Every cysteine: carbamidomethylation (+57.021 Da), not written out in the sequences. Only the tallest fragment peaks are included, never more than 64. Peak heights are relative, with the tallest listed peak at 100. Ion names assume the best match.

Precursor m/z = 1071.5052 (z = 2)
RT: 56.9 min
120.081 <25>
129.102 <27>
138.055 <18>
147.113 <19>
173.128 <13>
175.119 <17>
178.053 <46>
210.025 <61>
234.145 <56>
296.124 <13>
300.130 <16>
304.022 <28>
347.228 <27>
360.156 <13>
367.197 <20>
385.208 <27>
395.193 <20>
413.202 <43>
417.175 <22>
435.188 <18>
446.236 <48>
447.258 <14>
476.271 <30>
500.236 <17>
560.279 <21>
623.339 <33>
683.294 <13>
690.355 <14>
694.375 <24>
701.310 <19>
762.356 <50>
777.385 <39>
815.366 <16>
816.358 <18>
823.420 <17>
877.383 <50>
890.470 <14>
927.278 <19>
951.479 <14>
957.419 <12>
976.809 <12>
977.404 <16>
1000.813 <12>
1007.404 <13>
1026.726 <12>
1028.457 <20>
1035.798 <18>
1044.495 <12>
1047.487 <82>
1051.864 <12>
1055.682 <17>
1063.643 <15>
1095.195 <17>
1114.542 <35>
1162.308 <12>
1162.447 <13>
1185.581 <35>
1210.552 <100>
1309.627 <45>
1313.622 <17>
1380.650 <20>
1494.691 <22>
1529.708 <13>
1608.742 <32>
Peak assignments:
120.081 → imm. F
129.102 → y1-18
147.113 → y1
234.145 → y2
296.124 → b3-18
347.228 → y3
385.208 → a4
395.193 → b4-18
413.202 → b4
417.175 → internal SNSQ
476.271 → y4
500.236 → b5
623.339 → y5
683.294 → b7-18
694.375 → y6
701.310 → b7
823.420 → y7
951.479 → y8
957.419 → b9
1028.457 → b10
1114.542 → y9
1185.581 → y10
Likeliest peptide: Q[Ammonia-loss]TTVSNSQQAYQEAFEISK
Match confidence: 70%
Other contenders: ETFGVNNAVYGIDAMNPSSR (prob. 10%)
More than one peptide fits the precursor and some of the fragments.
Measured neutral mass: 2140.996 Da

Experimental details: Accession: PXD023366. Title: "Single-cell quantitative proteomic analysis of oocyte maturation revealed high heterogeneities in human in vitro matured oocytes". The sample is from Homo sapiens. Recorded for this sample: material: oocyte (single cell); time: metaphase II; treatment: in vitro maturation. enzyme=trypsin. Tandem mass spectra were obtained on Q Exactive HF by means of HCD fragmentation.